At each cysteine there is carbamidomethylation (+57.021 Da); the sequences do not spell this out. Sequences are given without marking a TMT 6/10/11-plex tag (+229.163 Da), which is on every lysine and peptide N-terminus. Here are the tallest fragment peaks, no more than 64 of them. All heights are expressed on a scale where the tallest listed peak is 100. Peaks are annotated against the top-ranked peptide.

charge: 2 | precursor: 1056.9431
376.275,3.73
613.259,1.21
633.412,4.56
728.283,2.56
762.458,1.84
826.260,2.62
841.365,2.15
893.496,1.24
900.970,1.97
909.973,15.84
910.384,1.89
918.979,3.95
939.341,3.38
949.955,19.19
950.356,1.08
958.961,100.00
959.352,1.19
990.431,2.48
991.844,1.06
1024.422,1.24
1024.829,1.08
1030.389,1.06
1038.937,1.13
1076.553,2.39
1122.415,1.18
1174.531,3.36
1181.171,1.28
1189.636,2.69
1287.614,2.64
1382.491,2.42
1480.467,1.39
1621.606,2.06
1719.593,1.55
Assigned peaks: y1 at 376.28 | y4 at 633.41 | y5 at 762.46 | y6 at 893.50 | y8 at 1174.53 | y9 at 1287.61 | b4 at 826.26 | b5 at 939.34 | b9 at 1480.47 | y8-98 at 1076.55 | y9-98 at 1189.64 | b3-98 at 613.26 | b4-98 at 728.28 | b5-98 at 841.37 | b7-98 at 1122.42 | b9-98 at 1382.49 | b12-18 at 1719.59
Possible sequences:
1. S(+79.97)FS(+79.97)DIS(+79.97)NMEGSLK (98%)
Modifications: phosphorylation on S1, phosphorylation on S3 and phosphorylation on S6
Elemental formula: C75[13C]8H138N17[15N]2O36P3S
Precursor mass error: +1.0 ppm

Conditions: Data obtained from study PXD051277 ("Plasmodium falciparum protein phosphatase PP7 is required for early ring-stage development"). Derived from Plasmodium falciparum 3D7. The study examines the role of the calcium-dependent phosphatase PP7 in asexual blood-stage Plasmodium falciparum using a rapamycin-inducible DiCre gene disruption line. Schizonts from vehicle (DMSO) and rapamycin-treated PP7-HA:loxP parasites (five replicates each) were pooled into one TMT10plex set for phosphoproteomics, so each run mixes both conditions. Recorded for this sample: strain: 3D7 DiCre PP7-HA:loxP; material: schizonts (saponin-lysed parasite pellet); medium: RPMI 1640 with Albumax II in human erythrocytes; extract: SMOAC phosphopeptide enrichment, basic reversed-phase fractionation; tmt channels: vehicle (DMSO) vs rapamycin-induced PP7 disruption, 5 each; fraction: fraction 4. The digesting enzyme was trypsin. How were the spectra acquired? On Orbitrap Eclipse, using CID.